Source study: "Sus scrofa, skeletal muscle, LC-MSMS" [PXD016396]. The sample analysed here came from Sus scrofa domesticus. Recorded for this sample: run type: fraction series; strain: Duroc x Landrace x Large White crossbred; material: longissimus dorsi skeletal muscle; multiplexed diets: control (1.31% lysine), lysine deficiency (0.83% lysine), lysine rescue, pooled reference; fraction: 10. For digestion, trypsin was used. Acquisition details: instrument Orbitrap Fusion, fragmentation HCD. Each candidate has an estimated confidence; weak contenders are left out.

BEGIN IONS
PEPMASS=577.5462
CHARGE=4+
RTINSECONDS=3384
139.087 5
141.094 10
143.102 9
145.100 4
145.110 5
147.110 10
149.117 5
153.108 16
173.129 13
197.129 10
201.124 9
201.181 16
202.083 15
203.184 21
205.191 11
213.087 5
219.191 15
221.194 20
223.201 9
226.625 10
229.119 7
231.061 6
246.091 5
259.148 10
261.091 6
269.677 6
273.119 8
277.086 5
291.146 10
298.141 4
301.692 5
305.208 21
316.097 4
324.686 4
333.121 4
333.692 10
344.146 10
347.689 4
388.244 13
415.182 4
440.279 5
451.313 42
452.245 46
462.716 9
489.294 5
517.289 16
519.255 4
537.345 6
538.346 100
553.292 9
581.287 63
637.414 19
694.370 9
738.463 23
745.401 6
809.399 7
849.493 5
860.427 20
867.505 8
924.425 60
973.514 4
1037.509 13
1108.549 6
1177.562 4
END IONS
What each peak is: 451.313 = y1 +K[iTRAQ8plex] | 538.346 = y2 +S | 269.677 = y2++ | 637.414 = y3 +V | 738.463 = y4 +T | 867.505 = y5 +E | 452.245 = b1 +[iTRAQ8plex]-M[Oxidation] | 581.287 = b2 +E | 694.370 = b3 +I | 809.399 = b4 +D | 924.425 = b5 +D | 1037.509 = b6 +L | 1108.549 = b7 +A | 849.493 = y5-H2O | 517.289 = b2-CH4SO | 745.401 = b4-CH4SO | 860.427 = b5-CH4SO | 973.514 = b6-CH4SO | 1177.562 = b8-H2O | 553.292 = a2 | 173.129 = internal-TV-CO | 201.124 = internal-TV | 202.083 = internal-SN | 229.119 = internal-ID | 231.061 = internal-DD | 246.091 = internal-NM | 261.091 = internal-ME | 273.119 = internal-ASN | 333.121 = internal-SNM | 344.146 = internal-IDD | 415.182 = internal-DDLA
Best hit: [iTRAQ8plex]-M[Oxidation]EIDDLASNMETVSK[iTRAQ8plex]
Confidence: very high
Formula: C82[13C]14H163N23[15N]2O35S2
Calculated mass: 2306.1595 Da
Intensity explained: 65%
Precursor neutral mass: 2306.156 Da
Stretches of unproven order: S8-M10